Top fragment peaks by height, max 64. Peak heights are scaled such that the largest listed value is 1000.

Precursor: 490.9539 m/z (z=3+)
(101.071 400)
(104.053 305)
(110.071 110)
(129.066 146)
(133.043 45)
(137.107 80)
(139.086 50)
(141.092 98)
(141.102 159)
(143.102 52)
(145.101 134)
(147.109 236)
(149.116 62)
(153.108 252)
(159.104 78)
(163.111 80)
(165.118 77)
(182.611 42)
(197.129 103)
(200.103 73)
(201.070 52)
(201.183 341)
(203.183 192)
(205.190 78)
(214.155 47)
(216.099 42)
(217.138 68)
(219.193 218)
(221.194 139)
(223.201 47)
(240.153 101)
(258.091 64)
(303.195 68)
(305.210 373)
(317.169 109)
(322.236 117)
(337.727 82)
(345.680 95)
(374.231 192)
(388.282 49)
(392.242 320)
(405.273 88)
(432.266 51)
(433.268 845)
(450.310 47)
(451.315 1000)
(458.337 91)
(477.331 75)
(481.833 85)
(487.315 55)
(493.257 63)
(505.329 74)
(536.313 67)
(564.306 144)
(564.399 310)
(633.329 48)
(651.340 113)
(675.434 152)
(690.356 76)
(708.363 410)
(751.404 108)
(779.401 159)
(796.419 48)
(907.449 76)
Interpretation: (itraq8)-QMSGAQIK(itraq8), probability 99%
Elemental formula: C49[13C]14H111N17[15N]2O18S | Calculated monoisotopic mass: 1469.8486 Da | Mass error: -5.9 ppm | Explained intensity: 49% | Backbone bonds with an ion: 7 of 7 | Observed mass: 1469.840 Da
Ions assigned: imm. Q = 101.071; imm. M = 104.053; internal-SGA = 216.099; tag ion = 305.210; a1+ = 405.273; b1+ = 433.268; y1+ = 451.315; a2+ = 536.313; b2+ = 564.306; y2+ = 564.399; b3-H2O+ = 633.329; b3+ = 651.340; y3-NH3+ = 675.434; b4-H2O+ = 690.356; b4+ = 708.363; a5+ = 751.404; b5+ = 779.401; b6+ = 907.449

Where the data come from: In terms of species, the sample is from Capra hircus. Digestion of the proteins employed trypsin. Tandem mass spectra were obtained on Q Exactive HF.